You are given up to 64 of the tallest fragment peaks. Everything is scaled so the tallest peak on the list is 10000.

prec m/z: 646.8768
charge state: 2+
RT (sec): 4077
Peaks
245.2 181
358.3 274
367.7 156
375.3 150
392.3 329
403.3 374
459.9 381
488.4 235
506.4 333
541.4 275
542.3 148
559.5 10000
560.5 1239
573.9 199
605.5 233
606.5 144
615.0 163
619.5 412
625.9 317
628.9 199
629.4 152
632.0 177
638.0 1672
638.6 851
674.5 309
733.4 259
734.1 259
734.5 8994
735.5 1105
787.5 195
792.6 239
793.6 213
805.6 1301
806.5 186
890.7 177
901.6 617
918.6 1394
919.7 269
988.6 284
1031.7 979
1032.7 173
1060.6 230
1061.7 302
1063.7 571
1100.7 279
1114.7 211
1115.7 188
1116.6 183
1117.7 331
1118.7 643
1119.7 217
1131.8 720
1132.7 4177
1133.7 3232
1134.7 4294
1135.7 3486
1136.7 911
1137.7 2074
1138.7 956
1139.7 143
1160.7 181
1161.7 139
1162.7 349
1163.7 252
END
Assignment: [TMTpro]-SNIDALLSR
Match confidence: very high, 99%
Modifications: a TMTpro tag on the N-terminus; Elemental formula: C49[13C]7H98N14[15N]2O18; Calculated monoisotopic mass: 1291.7421 Da; Precursor error: -2.3 ppm; Intensity explained: 51%; Organism: Homo sapiens; Observed mass: 1291.739 Da; Order taken from the database: none
Interpreted peaks: 358.3 = y3-NH3; 375.3 = y3; 392.3 = b1; 506.4 = b2; 541.4 = y5-H2O; 559.5 = y5; 560.5 = y5 isotope; 619.5 = b3; 638.0 = precursor-H2O(2+); 674.5 = y6; 734.5 = b4; 735.5 = b4 isotope; 805.6 = b5; 806.5 = b5 isotope; 918.6 = b6; 919.7 = b6 isotope; 1031.7 = b7; 1032.7 = b7 isotope; 1100.7 = b8-H2O; 1118.7 = b8; 1119.7 = b8 isotope

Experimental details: Source organism: Homo sapiens. Experimental condition: material: cultured cells; extract: OOPS interface (RNA-bound proteins); mixed conditions: mesothelioma patient-derived cell lines 7T, 8T, 13T and healthy primary control cells. The protein sample was treated with trypsin for digestion. Fragmentation by CID; spectra measured on Orbitrap Fusion Lumos. Expect fragment mass errors of up to 0.5 m/z.